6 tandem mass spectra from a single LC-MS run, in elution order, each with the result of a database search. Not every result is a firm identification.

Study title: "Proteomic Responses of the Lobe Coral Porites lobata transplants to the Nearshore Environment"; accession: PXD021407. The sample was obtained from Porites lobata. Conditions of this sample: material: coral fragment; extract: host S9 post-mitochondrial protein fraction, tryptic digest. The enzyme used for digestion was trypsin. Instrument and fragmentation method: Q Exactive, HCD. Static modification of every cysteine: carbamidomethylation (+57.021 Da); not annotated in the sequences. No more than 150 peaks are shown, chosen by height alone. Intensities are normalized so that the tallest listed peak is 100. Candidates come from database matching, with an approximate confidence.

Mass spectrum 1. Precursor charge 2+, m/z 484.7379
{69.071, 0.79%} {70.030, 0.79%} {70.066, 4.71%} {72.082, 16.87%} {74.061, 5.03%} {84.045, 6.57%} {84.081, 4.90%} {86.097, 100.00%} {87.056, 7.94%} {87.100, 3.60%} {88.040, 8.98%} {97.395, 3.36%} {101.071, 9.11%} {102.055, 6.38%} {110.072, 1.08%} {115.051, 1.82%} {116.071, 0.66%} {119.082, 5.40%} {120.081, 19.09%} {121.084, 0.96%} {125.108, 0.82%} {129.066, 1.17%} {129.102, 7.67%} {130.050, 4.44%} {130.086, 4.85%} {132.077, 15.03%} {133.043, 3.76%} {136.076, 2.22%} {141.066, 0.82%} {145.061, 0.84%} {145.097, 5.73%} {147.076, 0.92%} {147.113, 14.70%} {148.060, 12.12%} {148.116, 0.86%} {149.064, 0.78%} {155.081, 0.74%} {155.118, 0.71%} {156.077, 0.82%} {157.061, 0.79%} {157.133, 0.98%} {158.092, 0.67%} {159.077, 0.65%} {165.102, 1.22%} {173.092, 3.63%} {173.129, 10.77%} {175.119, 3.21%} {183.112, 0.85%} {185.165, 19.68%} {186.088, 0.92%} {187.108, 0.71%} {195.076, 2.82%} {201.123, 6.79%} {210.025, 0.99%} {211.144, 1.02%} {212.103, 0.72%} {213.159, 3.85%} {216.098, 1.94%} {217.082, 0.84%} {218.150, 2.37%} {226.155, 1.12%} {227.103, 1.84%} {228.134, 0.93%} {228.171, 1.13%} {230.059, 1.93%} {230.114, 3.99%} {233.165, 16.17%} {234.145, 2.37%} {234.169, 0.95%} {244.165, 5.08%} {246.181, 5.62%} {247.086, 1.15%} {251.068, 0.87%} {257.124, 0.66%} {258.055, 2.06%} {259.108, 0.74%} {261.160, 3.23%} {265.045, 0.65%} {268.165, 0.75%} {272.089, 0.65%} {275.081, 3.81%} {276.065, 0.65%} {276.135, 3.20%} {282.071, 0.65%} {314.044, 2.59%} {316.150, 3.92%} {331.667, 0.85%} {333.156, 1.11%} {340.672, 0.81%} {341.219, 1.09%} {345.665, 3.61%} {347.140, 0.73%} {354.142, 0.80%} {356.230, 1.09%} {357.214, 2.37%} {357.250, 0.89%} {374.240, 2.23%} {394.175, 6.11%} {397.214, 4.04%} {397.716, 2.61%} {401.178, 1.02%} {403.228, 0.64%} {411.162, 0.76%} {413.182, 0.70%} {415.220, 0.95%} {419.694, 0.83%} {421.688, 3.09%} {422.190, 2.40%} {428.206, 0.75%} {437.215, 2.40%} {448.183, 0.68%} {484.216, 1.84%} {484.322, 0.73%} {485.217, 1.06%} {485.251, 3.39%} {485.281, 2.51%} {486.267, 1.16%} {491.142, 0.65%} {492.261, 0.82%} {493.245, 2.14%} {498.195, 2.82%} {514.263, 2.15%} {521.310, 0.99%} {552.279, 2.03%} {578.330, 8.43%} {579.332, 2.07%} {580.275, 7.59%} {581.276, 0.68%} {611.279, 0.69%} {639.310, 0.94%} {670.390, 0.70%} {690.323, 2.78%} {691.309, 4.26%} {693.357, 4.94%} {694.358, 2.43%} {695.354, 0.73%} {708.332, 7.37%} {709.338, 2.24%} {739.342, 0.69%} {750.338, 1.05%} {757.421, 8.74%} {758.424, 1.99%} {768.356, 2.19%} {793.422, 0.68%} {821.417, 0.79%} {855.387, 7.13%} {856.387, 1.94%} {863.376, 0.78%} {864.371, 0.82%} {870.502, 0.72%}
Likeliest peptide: LSESHGPLE - 75%
Precursor neutral mass: 967.461 Da
What each peak is:
- 70.066: imm. P
- 84.045: imm. E-H2O
- 86.097: imm. L/I
- 87.100: imm. L/I+i
- 102.055: imm. E
- 110.072: imm. H
- 130.050: y1-H2O
- 148.060: y1
- 149.064: y1+i
- 173.129: a2
- 183.112: b2-H2O
- 201.123: b2
- 268.165: GPL internal
- 345.665: b7-H2O²⁺
- 354.142: ESH internal
- 397.214: y4-H2O
- 411.162: ESHG internal
- 415.220: y4
- 552.279: y5
- 611.279: b6
- 639.310: y6
- 690.323: b7-H2O
- 708.332: b7
- 709.338: b7+i
- 750.338: y7-H2O
- 768.356: y7
- 793.422: a8
- 821.417: b8
- 855.387: y8
- 856.387: y8+i

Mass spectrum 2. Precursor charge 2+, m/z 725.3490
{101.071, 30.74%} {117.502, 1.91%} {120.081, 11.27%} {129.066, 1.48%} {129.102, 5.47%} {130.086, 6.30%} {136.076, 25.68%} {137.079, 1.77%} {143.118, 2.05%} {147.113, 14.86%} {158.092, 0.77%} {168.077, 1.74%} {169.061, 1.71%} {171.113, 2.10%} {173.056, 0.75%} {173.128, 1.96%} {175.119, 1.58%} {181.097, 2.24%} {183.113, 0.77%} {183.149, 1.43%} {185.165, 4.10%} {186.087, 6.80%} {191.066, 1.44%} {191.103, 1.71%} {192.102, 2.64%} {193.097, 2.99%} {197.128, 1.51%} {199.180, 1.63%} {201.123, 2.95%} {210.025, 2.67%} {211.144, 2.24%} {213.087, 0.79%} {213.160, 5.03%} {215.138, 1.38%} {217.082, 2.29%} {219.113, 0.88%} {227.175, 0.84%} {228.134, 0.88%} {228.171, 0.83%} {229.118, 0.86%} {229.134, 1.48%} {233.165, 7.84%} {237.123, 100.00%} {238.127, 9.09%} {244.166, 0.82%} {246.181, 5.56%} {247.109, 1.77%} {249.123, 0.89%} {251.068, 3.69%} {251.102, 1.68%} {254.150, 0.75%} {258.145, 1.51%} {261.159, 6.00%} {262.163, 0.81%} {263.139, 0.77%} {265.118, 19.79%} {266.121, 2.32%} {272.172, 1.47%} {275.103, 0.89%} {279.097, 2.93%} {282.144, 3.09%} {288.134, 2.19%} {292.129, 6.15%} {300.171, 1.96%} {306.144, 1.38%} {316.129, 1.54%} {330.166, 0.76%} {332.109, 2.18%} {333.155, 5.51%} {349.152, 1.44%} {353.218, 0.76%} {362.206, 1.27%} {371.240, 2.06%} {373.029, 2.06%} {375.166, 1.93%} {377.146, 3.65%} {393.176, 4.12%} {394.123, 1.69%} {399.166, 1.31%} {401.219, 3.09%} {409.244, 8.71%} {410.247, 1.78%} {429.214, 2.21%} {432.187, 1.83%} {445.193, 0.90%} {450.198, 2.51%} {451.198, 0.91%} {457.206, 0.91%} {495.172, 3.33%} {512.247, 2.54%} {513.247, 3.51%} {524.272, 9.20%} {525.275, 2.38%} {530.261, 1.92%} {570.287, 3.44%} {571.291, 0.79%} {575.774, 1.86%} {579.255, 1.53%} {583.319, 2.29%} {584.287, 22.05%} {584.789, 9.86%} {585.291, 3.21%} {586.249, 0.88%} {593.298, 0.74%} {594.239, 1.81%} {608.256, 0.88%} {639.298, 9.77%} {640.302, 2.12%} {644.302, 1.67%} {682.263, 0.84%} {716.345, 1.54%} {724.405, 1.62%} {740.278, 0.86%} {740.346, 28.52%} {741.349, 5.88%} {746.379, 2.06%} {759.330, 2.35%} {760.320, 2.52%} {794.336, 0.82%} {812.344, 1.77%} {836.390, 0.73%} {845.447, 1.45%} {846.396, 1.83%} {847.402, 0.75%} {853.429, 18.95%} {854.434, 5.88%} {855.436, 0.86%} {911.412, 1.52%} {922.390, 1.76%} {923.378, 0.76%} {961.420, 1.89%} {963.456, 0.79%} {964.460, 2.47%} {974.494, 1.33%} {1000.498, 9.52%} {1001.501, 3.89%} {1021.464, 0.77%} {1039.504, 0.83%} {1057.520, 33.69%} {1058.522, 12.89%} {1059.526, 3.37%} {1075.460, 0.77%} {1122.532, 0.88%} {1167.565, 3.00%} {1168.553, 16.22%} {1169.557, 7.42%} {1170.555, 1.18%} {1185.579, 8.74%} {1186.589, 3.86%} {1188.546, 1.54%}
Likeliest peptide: not identified
Precursor neutral mass: 1448.683 Da

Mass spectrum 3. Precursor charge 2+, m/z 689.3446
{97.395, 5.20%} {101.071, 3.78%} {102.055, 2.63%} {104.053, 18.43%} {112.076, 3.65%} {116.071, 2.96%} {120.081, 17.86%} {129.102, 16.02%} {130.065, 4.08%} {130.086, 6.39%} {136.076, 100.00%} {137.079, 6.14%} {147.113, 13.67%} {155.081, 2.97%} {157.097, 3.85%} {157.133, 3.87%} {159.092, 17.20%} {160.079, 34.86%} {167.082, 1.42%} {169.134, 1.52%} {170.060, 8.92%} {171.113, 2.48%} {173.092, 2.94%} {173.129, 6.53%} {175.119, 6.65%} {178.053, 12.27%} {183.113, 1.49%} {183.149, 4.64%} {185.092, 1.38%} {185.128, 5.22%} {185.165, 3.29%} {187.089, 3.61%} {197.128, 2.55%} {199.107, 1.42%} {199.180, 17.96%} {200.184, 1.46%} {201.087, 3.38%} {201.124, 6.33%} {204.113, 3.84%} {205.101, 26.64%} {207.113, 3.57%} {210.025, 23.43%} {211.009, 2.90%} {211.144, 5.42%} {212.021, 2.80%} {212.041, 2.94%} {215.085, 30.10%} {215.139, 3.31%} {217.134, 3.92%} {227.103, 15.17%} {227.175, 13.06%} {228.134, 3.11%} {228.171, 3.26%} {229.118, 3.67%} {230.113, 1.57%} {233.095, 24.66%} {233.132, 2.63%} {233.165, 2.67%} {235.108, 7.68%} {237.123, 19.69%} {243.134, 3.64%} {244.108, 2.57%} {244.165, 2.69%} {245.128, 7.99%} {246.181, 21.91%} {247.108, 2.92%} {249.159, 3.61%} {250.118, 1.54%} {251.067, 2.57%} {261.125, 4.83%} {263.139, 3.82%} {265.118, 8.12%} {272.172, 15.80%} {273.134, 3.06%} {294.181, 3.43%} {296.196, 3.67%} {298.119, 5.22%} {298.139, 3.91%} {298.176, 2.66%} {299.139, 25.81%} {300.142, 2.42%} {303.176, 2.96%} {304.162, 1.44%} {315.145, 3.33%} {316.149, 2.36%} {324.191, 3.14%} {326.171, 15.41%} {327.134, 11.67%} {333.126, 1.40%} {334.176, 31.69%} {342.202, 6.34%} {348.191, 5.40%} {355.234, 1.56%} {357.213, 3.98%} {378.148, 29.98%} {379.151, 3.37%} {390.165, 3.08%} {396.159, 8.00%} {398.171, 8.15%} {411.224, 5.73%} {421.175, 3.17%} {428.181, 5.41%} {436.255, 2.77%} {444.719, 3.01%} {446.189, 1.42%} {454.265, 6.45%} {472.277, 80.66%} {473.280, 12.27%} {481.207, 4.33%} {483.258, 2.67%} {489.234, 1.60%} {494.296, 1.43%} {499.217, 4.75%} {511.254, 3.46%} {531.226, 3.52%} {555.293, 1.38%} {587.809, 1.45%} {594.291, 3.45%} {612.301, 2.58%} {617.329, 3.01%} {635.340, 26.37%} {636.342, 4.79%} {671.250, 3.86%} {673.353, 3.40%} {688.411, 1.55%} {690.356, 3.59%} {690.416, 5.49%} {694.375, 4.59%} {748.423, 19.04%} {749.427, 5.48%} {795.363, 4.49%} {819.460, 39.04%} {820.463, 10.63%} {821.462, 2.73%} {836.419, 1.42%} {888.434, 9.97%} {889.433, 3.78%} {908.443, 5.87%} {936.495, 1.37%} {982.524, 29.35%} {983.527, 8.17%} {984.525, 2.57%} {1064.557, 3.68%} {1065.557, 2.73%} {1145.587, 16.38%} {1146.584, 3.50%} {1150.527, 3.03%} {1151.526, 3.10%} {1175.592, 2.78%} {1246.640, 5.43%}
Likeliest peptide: MTYYALYPEVK - 99%
Modifications: none
Theoretical neutral mass: 1376.6686 Da
Matched intensity: 62%
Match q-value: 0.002
Precursor neutral mass: 1376.675 Da
What each peak is:
- 102.055: imm. E
- 104.053: imm. M
- 129.102: y1-H2O
- 130.086: y1-NH3
- 136.076: imm. Y
- 137.079: imm. Y+i
- 147.113: y1
- 157.133: AL-CO internal
- 185.128: AL internal
- 199.107: PE-CO internal
- 201.124: EV-CO internal
- 205.101: a2
- 207.113: YA-CO internal
- 215.085: b2-H2O
- 227.103: PE internal
- 228.171: y2-H2O
- 229.118: EV internal
- 233.095: b2
- 235.108: YA internal
- 237.123: TY-CO internal
- 246.181: y2
- 247.108: TY-H2O internal
- 261.125: YP internal
- 265.118: TY internal
- 299.139: YY-CO internal
- 300.142: YY-CO internal+i
- 326.171: PEV internal
- 327.134: YY internal
- 348.191: YAL internal
- 357.213: y3-H2O
- 378.148: b3-H2O
- 379.151: b3-H2O+i
- 390.165: YPE internal
- 396.159: b3
- 398.171: YYA internal
- 428.181: TYY internal
- 454.265: y4-H2O
- 472.277: y4
- 473.280: y4+i
- 489.234: YPEV internal
- 499.217: TYYA internal
- 511.254: YYAL internal
- 617.329: y5-H2O
- 635.340: y5
- 636.342: y5+i
- 748.423: y6
- 749.427: y6+i
- 819.460: y7
- 820.463: y7+i
- 821.462: y7+2i
- 982.524: y8
- 983.527: y8+i
- 984.525: y8+2i
- 1145.587: y9
- 1146.584: y9+i
- 1246.640: y10

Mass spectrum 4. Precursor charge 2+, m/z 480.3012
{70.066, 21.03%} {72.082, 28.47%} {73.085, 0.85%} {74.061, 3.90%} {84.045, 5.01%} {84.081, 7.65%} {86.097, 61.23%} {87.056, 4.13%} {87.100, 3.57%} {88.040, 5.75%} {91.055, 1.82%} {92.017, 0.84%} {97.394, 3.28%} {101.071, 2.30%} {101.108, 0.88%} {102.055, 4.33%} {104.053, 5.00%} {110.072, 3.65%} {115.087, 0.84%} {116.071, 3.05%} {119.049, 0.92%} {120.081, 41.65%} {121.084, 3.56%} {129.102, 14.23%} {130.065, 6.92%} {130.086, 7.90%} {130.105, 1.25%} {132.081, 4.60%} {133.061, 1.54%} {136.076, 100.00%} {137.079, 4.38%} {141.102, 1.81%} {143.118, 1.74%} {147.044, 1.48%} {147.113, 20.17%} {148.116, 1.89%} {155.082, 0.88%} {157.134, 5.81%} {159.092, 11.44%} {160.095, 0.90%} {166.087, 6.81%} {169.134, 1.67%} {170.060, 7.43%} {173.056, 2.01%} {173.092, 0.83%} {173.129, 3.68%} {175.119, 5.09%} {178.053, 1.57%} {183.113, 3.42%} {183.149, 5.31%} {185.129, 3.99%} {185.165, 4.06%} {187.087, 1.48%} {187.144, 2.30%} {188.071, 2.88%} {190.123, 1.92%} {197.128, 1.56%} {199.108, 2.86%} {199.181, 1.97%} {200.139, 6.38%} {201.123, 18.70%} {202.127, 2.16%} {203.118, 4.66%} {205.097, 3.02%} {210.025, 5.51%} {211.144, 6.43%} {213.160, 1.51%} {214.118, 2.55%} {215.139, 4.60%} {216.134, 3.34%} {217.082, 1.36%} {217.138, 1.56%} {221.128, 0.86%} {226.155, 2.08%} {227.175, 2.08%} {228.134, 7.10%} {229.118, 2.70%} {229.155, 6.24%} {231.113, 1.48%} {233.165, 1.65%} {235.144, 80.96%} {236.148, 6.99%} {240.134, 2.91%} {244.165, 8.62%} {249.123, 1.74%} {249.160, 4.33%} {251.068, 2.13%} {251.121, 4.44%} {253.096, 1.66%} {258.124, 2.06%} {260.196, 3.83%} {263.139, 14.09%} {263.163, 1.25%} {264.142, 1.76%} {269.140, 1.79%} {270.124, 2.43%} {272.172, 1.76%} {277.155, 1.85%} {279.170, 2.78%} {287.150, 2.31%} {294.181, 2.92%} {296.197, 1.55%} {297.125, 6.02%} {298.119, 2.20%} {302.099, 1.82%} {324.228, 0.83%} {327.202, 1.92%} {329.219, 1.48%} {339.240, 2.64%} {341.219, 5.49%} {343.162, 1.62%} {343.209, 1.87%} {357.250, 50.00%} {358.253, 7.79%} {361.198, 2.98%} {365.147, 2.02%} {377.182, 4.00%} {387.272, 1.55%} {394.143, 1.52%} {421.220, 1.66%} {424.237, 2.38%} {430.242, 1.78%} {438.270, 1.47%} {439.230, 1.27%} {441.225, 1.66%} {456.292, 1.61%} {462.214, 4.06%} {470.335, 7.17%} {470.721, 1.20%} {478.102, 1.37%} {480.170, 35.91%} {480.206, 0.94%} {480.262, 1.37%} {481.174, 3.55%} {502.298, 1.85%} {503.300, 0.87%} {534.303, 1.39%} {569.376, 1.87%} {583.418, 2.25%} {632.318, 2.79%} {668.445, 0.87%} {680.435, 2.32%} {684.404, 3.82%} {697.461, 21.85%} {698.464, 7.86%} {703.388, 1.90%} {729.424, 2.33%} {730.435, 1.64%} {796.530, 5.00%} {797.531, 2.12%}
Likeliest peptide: YVNLLPLK - 99%
Modifications: none
Theoretical neutral mass: 958.5852 Da
Matched intensity: 58%
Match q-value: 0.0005
Precursor neutral mass: 958.588 Da
What each peak is:
- 70.066: imm. P
- 72.082: imm. V
- 73.085: imm. V+i
- 84.081: imm. K-NH3
- 86.097: imm. L/I
- 87.056: imm. N
- 87.100: imm. L/I+i
- 101.108: imm. K
- 129.102: y1-H2O
- 130.086: y1-NH3
- 130.105: y1-H2O+i
- 136.076: imm. Y
- 137.079: imm. Y+i
- 147.113: y1
- 148.116: y1+i
- 183.149: LP-CO internal
- 199.181: LL-CO internal
- 200.139: NL-CO internal
- 211.144: LP internal
- 214.118: VN internal
- 227.175: LL internal
- 228.134: NL internal
- 235.144: a2
- 236.148: a2+i
- 260.196: y2
- 263.139: b2
- 264.142: b2+i
- 324.228: LLP internal
- 327.202: VNL internal
- 339.240: y3-H2O
- 341.219: NLL internal
- 357.250: y3
- 358.253: y3+i
- 377.182: b3
- 438.270: NLLP internal
- 470.335: y4
- 583.418: y5
- 680.435: y6-NH3
- 697.461: y6
- 698.464: y6+i
- 796.530: y7
- 797.531: y7+i

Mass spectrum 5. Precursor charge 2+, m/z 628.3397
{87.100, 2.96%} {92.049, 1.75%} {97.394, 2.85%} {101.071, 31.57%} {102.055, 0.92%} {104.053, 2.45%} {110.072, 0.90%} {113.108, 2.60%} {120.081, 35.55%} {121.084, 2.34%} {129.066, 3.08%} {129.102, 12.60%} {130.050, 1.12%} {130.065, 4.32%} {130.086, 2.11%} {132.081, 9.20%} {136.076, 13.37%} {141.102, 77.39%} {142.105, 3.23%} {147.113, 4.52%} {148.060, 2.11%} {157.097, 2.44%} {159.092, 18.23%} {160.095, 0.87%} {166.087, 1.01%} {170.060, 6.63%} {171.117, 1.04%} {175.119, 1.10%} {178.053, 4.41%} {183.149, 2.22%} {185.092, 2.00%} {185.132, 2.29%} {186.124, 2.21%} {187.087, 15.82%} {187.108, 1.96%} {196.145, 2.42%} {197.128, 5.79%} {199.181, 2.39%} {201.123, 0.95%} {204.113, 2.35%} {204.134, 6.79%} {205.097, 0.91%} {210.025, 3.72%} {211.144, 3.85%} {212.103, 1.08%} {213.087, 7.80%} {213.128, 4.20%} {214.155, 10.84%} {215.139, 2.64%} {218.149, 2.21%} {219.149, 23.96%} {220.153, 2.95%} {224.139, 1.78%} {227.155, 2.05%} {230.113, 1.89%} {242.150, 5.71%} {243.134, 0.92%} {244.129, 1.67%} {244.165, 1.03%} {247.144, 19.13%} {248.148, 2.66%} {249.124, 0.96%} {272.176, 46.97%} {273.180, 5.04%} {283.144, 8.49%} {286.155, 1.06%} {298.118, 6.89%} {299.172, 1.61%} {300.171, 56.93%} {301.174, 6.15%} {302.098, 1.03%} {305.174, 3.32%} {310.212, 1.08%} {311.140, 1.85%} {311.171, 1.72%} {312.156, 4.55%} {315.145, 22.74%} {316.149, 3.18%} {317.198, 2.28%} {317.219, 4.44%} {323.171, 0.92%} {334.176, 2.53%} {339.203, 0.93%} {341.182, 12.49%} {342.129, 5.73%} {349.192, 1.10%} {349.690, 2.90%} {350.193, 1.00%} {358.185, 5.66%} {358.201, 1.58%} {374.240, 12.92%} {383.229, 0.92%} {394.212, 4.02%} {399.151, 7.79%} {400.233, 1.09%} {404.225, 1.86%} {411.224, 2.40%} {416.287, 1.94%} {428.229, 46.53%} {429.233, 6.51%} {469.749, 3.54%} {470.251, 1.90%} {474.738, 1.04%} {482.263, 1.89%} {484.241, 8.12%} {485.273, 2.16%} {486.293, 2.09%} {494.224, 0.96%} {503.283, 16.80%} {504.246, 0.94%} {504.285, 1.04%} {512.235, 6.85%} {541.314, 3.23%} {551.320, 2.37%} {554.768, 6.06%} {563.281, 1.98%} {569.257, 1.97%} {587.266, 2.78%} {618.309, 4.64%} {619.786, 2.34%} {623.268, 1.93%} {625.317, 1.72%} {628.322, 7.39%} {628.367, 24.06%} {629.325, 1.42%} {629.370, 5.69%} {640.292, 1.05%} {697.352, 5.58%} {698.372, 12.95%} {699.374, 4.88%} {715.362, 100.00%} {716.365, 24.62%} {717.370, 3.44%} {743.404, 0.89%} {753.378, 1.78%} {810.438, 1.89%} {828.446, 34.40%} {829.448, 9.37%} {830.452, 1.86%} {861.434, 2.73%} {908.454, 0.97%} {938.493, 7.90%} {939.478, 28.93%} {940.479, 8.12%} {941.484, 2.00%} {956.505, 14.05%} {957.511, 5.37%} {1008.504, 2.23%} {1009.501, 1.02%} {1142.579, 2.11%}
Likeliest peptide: unidentified
Precursor neutral mass: 1254.665 Da

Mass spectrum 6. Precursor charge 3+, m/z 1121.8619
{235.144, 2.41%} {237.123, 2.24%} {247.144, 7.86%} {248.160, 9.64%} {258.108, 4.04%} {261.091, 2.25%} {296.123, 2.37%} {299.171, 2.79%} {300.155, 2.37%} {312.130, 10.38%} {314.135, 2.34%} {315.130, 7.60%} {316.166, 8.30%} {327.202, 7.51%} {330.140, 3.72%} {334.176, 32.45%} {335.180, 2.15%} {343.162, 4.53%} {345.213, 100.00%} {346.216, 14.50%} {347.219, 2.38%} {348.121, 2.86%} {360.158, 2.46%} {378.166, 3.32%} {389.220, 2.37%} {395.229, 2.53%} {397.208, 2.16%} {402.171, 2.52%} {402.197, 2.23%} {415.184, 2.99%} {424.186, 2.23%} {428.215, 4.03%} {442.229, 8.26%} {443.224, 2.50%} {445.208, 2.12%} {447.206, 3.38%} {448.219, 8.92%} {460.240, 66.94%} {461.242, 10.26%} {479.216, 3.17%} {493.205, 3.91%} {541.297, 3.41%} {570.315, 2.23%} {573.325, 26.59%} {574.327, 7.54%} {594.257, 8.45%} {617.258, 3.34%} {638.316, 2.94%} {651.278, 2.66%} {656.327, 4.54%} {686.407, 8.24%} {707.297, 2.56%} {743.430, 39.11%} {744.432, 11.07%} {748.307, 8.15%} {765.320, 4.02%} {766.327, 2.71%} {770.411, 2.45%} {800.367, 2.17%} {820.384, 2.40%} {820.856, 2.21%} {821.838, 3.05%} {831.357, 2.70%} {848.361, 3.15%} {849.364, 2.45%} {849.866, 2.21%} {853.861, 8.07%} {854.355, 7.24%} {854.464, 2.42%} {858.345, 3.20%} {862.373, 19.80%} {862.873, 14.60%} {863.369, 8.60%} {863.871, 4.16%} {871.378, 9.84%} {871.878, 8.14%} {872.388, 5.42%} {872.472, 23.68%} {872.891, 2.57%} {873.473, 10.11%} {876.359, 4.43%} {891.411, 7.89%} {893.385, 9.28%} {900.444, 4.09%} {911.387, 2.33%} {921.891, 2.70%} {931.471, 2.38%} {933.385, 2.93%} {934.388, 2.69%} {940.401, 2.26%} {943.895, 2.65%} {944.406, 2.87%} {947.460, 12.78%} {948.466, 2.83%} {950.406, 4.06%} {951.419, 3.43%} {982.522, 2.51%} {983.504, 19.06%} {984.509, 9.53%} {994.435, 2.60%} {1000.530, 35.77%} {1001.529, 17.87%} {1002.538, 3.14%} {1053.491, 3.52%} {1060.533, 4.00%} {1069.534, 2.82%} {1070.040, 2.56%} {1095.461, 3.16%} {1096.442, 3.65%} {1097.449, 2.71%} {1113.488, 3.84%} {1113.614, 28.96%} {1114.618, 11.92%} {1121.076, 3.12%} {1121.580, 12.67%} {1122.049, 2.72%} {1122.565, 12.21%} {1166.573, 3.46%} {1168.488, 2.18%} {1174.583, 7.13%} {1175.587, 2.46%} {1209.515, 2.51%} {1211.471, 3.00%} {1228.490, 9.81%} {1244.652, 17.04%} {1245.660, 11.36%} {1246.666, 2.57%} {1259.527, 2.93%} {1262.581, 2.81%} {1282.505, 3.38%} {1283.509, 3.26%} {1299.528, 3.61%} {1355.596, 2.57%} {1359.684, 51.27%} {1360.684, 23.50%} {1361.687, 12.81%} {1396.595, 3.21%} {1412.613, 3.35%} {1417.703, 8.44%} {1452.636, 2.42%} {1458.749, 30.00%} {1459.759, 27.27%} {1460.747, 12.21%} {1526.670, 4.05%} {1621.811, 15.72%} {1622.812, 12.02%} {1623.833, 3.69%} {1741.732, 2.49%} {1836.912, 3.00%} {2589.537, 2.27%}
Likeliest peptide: VFSMEGNQGYDALNNTYVDMIQEGIIDPTK selected as M+1 - 99%
Modifications: none
Theoretical neutral mass: 3361.5483 Da
Matched intensity: 73%
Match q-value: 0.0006
Precursor neutral mass: 3362.564 Da (M+1 peak)
What each peak is:
- 247.144: b2
- 248.160: y2
- 258.108: QE internal
- 261.091: ME internal
- 296.123: DPT-H2O internal
- 299.171: ALN internal
- 300.155: DAL internal
- 312.130: NNT-H2O internal
- 314.135: DPT internal
- 315.130: QEG internal
- 316.166: b3-H2O
- 327.202: y3-H2O
- 330.140: NNT internal
- 334.176: b3
- 335.180: b3+i
- 345.213: y3
- 346.216: y3+i
- 347.219: y3+2i
- 348.121: SME internal
- 360.158: DMI internal
- 378.166: YVD internal
- 428.215: IQEG internal
- 442.229: y4-H2O
- 443.224: LNNT internal
- 447.206: b4-H2O
- 460.240: y4
- 461.242: y4+i
- 479.216: TYVD internal
- 493.205: NNTY internal
- 573.325: y5
- 574.327: y5+i
- 594.257: b5
- 651.278: b6
- 686.407: y6
- 743.430: y7
- 744.432: y7+i
- 765.320: b7
- 766.327: b7+i
- 854.464: y8-H2O
- 872.472: y8
- 873.473: y8+i
- 876.359: b8-NH3
- 893.385: b8
- 933.385: b9-NH3
- 934.388: b9-NH3+i
- 950.406: b9
- 982.522: y9-H2O
- 983.504: y9-NH3
- 984.509: y9-NH3+i
- 1000.530: y9
- 1001.529: y9+i
- 1002.538: y9+2i
- 1095.461: b10-H2O
- 1096.442: b10-NH3
- 1097.449: b10-NH3+i
- 1113.614: y10
- 1114.618: y10+i
- 1211.471: b11-NH3
- 1228.490: b11
- 1244.652: y11
- 1245.660: y11+i
- 1246.666: y11+2i
- 1282.505: b12-NH3
- 1283.509: b12-NH3+i
- 1299.528: b12
- 1359.684: y12
- 1360.684: y12+i
- 1361.687: y12+2i
- 1412.613: b13
- 1458.749: y13
- 1459.759: y13+i
- 1526.670: b14
- 1621.811: y14
- 1622.812: y14+i
- 1741.732: b16
- 1836.912: y16